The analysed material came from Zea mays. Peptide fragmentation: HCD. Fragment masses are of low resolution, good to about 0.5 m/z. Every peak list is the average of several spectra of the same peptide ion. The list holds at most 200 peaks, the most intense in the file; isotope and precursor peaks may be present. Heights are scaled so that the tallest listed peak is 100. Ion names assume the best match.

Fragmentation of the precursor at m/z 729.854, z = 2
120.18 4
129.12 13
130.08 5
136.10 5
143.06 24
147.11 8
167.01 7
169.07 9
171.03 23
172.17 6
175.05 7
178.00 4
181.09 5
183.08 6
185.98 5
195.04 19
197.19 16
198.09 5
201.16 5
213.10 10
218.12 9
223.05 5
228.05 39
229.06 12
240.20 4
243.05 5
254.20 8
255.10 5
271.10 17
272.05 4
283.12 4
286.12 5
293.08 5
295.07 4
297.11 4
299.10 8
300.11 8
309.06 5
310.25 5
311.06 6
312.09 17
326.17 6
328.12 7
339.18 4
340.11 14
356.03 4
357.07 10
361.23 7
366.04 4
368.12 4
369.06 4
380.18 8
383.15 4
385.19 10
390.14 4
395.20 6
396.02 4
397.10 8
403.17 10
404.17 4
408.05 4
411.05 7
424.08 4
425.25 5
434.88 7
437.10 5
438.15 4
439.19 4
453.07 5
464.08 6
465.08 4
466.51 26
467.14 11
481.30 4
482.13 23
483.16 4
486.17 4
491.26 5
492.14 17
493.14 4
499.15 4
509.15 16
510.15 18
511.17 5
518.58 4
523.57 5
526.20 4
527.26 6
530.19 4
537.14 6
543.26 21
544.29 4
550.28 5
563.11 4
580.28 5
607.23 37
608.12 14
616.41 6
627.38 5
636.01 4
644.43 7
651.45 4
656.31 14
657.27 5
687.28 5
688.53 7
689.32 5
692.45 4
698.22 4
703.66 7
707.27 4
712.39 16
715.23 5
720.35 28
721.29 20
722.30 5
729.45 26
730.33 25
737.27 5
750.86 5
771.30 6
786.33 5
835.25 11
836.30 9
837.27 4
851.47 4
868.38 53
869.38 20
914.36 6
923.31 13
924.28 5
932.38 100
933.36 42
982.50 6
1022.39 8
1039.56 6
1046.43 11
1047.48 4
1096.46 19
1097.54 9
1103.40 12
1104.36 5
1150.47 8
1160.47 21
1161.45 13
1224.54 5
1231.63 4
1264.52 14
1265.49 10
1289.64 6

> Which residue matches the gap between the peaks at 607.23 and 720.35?
Observed 113.12, residue mass 113.08, matched to leucine or isoleucine (L/I).

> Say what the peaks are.
129.12 y_1-H2O, 143.06 a_2, 147.11 y_1, 171.03 b_2, 218.12 y_2, 228.05 b_3, 271.10 a_4 or y_3-H2O, 299.10 b_4, 328.12 a_5, 385.19 a_6 or y_4-H2O, 395.20 b_6-H2O, 403.17 y_4, 509.15 b_7-H2O, 510.15 b_7-NH3, 511.17 b_7-NH3 isotope, 527.26 b_7, 550.28 y_5, 607.23 y_6, 608.12 y_6 isotope, 720.35 y_7, 835.25 y_8, 914.36 y_9-H2O, 932.38 y_9, 933.36 y_9 isotope, 1046.43 y_10, 1047.48 y_10 isotope, 1103.40 y_11, 1104.36 y_11 isotope, 1160.47 y_12, 1161.45 y_12 isotope, 1224.54 b_14-NH3

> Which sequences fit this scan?
GLGAGGNPDIGM[Oxidation]NAAK, secure